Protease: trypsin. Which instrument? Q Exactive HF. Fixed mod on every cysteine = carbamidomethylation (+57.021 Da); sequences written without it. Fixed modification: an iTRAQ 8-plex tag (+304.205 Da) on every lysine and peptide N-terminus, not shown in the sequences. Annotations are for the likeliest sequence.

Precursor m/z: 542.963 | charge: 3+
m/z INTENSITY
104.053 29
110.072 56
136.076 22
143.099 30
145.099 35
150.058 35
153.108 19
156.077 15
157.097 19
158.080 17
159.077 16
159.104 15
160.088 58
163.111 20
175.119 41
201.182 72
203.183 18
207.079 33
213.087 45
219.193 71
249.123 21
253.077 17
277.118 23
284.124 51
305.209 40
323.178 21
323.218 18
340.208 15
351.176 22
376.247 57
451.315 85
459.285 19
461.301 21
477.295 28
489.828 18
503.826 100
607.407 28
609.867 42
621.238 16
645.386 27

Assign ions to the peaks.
{"104.053": "imm. M", "150.058": "y1", "207.079": "y2", "284.124": "int PDA", "305.209": "whole tag", "376.247": "b1", "459.285": "b2-H2O", "477.295": "b2", "503.826": "b4++", "609.867": "b6++", "621.238": "y6", "645.386": "b7++"}

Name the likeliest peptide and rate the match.
ATPKPDAMGM - 0.99

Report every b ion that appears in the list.
b1, b2, b4, b6 and b7.

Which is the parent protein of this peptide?
RNA recognition motif (RRM) (C7M84_003220, A0A3R7T1U5), residues 211 to 220.

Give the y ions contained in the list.
y1, y2 and y6.